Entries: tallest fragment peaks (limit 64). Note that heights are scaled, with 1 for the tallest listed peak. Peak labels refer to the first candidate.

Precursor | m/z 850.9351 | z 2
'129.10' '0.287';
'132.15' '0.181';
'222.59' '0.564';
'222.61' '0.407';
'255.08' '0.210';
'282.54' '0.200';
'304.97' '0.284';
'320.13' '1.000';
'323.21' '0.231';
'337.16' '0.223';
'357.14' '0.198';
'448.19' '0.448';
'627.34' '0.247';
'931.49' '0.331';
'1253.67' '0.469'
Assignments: 931.49 [y(9)] | 1253.67 [y(12) +PPK] | 627.34 [y(12)²⁺] | 320.13 [b(3) +[Gln->pyro-Glu]-QHA] | 448.19 [b(4) +Q] | 337.16 [int. HAQ]
Sequence: [Gln->pyro-Glu]-QHAQPPKPASESSVVR [60%]; else another sequence or form [40%]

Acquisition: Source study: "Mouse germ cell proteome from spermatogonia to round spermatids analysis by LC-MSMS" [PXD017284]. Organism(s): Mus musculus. Sample conditions: material: male germ cells; fraction: fraction 2. The sample was digested using trypsin. Instrument used: Q Exactive HF. Fragmentation used: HCD.